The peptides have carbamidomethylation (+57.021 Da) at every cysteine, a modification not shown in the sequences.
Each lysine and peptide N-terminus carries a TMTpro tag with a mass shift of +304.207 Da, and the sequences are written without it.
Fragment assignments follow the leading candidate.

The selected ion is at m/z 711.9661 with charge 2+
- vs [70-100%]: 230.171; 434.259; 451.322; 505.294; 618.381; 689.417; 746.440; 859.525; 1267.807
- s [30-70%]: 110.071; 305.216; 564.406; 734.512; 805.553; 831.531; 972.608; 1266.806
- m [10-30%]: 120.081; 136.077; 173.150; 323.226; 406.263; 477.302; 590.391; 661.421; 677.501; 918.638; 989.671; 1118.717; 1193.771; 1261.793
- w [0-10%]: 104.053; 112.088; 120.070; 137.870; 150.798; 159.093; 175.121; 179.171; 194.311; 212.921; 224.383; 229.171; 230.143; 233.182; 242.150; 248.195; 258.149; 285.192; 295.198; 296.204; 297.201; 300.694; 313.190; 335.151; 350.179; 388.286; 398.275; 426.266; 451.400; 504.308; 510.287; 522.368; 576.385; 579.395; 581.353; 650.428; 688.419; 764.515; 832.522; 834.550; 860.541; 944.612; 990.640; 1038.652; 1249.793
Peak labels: y1 +K = 451.322; y2 +L = 564.406; y4 +GL = 734.512; y5 +A = 805.553; y6 +L = 918.638; y7 +A = 989.671; b1 +E = 434.259; b2 +A = 505.294; b3 +L = 618.381; b4 +A = 689.417; b5 +G = 746.440; b6 +L = 859.525; b7 +L = 972.608; a1 = 406.263; a2 = 477.302; a3 = 590.391; a4 = 661.421; a6 = 831.531; a7 = 944.612; int. LAG = 242.150; int. ALAG = 313.190; tag ion = 305.216
Match: EALAGLLK, 99%
Mods: only the fixed ones; Calculated monoisotopic mass: 1421.9103 Da; Mass error: +5.2 ppm; Source protein: Microtubule-actin cross-linking factor 1, isoforms 1/2/3/4 (Macf1, Q9QXZ0); Location: 4491-4498; Taxon: Mus musculus; Measured neutral mass: 1421.918 Da; Stretches of unproven order: none

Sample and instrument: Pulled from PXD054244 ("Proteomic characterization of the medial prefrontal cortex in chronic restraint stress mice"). The analysed material came from Mus musculus. The sample: material: medial prefrontal cortex. The peptides come from proteins digested with trypsin. Analysis was carried out on Orbitrap Fusion Lumos.